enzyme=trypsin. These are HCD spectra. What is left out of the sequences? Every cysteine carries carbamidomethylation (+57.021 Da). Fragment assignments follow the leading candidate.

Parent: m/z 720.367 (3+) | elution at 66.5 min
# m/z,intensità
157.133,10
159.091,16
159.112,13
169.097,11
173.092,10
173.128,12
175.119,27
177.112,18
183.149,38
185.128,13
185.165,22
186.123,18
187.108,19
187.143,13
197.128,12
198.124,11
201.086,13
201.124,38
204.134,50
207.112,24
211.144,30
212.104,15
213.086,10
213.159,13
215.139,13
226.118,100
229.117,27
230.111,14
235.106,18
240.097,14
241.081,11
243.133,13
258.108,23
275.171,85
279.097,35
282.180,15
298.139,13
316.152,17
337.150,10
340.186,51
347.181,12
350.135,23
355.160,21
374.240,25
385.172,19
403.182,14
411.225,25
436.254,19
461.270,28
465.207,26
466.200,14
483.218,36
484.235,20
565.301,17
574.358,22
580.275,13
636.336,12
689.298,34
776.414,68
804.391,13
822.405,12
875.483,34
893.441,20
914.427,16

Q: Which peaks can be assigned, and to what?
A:
204.134,y2 +GK
275.171,y3 +A
374.240,y4 +V
461.270,y5 +S
574.358,y6 +L
776.414,y8 +SD
875.483,y9 +V
258.108,b2 +QE
355.160,b3 +P
483.218,b4 +Q
580.275,b5 +P
822.405,b7 +LE
893.441,b8 +A
186.123,y2-H2O
187.108,y2-NH3
240.097,b2-H2O
241.081,b2-NH3
337.150,b3-H2O
465.207,b4-H2O
804.391,b7-H2O
230.111,a2
298.139,int. SDL-H2O
316.152,int. SDL
340.186,int. PLE
350.135,int. AYD
403.182,int. SDLS
411.225,int. PLEA
436.254,int. PQPL
565.301,int. PQPLE
636.336,int. PQPLEA

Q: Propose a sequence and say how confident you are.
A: QEPQPLEAYDLVSDLSVAGK, probability 99%

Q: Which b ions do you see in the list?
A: b2, b3, b4, b5, b7 and b8.

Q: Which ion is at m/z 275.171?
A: The m/z 275.171 peak is y3, meaning the last 3 residues (AGK), charge 1+.

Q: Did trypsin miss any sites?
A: None.

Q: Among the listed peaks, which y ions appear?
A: y2, y3, y4, y5, y6, y8 and y9.